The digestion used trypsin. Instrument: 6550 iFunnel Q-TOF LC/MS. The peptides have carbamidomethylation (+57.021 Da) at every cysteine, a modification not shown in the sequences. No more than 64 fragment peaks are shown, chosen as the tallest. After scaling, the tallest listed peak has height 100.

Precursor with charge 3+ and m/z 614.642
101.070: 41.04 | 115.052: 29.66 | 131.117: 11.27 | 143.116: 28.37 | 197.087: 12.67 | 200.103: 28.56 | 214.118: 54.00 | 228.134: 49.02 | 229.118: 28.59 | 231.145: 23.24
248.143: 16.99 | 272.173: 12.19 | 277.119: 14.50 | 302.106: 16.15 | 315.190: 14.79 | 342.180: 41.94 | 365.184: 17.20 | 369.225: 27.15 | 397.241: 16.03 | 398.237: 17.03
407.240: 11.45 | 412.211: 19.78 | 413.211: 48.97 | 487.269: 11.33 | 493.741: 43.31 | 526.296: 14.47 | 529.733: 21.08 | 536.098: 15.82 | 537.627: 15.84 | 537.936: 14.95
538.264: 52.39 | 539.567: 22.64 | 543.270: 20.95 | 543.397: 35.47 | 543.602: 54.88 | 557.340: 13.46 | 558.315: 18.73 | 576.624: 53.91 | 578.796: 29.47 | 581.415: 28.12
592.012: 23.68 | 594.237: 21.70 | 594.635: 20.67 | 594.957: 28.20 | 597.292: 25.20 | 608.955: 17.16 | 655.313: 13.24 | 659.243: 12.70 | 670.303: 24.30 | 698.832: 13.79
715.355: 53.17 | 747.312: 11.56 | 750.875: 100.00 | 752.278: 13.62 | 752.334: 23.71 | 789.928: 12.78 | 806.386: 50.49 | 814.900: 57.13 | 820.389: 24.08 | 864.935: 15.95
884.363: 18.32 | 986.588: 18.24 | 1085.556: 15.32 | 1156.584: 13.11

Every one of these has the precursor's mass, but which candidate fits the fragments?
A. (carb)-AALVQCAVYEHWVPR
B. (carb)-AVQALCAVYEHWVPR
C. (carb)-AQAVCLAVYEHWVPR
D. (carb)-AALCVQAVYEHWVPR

Option B: (carb)-AVQALCAVYEHWVPR. Matched fragment ions of the b and y series: 10 for A, 15 for B, 10 for C and 8 for D.

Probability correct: 0.85
Interpreted peaks: 272.173 (y2); 412.211 (y6 2+); 493.741 (y7 2+); 1085.556 (y8); 543.270 (y8 2+); 1156.584 (y9); 578.796 (y9 2+); 715.355 (y11 2+); 750.875 (y12 2+); 814.900 (y13 2+); 543.602 (y13 3+); 576.624 (y14 3+); 115.052 (b1); 214.118 (b2); 342.180 (b3); 413.211 (b4); 526.296 (b5); 806.386 (y6-NH3); 608.955 (p-NH3 3+); 101.070 (imm(Q))